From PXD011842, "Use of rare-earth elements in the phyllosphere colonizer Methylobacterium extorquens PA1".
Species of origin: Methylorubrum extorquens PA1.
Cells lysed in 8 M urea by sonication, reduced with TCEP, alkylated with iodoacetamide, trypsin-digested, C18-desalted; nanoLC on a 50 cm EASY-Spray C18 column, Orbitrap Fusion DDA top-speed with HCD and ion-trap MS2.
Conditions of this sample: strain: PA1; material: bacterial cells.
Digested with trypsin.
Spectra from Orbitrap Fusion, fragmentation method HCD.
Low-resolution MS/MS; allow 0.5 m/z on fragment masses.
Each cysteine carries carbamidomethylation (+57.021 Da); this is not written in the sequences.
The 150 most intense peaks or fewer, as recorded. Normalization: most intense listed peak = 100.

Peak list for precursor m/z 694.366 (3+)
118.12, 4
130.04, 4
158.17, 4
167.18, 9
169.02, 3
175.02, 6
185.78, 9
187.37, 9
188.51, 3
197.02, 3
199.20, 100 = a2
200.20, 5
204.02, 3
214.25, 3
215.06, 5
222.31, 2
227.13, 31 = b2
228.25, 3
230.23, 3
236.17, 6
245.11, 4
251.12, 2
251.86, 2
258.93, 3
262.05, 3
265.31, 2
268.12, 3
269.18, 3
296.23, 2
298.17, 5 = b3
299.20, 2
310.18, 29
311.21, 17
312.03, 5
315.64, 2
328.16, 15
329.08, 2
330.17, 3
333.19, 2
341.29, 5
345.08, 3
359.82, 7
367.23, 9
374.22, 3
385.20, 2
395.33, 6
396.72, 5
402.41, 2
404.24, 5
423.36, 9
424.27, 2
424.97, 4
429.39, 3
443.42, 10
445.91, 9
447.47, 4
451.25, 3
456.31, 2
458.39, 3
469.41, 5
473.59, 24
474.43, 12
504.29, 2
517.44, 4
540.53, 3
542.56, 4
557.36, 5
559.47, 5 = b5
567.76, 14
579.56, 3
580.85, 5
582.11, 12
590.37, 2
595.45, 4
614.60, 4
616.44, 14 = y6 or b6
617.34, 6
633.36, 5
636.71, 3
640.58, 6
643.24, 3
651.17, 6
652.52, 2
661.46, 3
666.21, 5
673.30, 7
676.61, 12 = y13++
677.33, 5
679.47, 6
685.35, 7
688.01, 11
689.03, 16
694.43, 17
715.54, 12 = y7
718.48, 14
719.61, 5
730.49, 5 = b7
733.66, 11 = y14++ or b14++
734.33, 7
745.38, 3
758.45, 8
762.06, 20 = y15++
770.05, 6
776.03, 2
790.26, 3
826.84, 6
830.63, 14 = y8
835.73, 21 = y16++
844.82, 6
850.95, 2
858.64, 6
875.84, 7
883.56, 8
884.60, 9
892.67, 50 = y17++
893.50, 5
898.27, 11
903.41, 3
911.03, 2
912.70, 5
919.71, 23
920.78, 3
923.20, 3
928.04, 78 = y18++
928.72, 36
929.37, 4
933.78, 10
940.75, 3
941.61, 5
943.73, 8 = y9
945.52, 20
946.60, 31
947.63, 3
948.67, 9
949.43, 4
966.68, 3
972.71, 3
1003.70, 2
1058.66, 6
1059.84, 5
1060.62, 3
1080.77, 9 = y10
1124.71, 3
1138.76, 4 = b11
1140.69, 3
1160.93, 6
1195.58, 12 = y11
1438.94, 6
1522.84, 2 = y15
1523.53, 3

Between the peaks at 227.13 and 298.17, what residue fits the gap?
They sit 71.04 apart, and that matches alanine (A) (residue mass 71.04).

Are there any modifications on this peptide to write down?
The answer is no.

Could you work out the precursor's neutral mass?
By the relation M = (m/z − 1.00728) × 3, M is 2080.076 Da.

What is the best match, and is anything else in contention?
* LIANFGNGVDHIDVAGALER [0.99]

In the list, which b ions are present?
b2, b3, b5, b7 and b11.

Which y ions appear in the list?
y7, y8, y9, y10, y11, y13, y15, y16, y17 and y18.

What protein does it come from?
D-glycerate dehydrogenase (BK022_06510, A0A1S1P7U0), residues 76 to 95.